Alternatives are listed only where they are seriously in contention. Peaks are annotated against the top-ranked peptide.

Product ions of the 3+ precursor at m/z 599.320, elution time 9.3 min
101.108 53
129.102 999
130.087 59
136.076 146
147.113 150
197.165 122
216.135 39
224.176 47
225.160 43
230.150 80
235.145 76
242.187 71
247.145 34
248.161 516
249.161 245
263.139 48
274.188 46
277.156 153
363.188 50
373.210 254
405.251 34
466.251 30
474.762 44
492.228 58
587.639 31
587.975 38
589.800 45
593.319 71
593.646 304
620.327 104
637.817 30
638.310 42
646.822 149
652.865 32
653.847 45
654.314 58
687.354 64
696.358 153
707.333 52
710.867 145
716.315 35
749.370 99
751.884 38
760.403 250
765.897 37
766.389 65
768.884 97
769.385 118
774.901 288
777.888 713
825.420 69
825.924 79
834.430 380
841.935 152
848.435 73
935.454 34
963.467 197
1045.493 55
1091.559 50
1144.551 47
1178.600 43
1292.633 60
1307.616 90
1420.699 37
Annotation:
ion	m/z
y1	147.113
y2	248.161
y3	363.188
y4	492.228
y5	620.327
y6	749.370
y7	848.435
y8	963.467
y9	1091.559
y10	1178.600
y10++	589.800
y11	1292.633
y11++	646.822
y12++	696.358
y13++	777.888
y14++	834.430
b2	242.187
b3	405.251
b8++	474.762
b11++	652.865
b13++	774.901
b14++	825.420
y1-H2O	129.102
y1-NH3	130.087
y2-H2O	230.150
y11-H2O++	637.817
y11-NH3++	638.310
y12-H2O++	687.354
y13-H2O++	768.884
y14-NH3++	825.924
b2-H2O	224.176
b2-NH3	225.160
b8-NH3++	466.251
b13-H2O++	765.897
b13-NH3++	766.389
a1	101.108
parent-H2O+++	593.319
parent-NH3+++	593.646
int SK	216.135
int YV-CO	235.145
int IY-CO	249.161
int YV	263.139
int IY	277.156
Imm-Y	136.076
y13-H2O++ isotope	769.385
Shortlist:
1. KIYVNSKDVEKEDTK, 99%
PTMs: none; Calculated monoisotopic mass: 1794.9363 Da; Bonds covered: 14 of 14; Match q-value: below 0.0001; Species: Methanococcus maripaludis; Residues whose order the peaks leave open: none

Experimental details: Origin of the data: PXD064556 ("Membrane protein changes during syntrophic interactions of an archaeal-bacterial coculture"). Species in the dataset: Nitratidesulfovibrio vulgaris str. Hildenborough and Methanococcus maripaludis S2. The sample: treatment: monoculture; material: whole cells; medium: CCMA medium, anaerobic, 37 °C; time: stationary phase. Enzyme: trypsin. Instrument used: Orbitrap Exploris 480. Fragmentation used: HCD.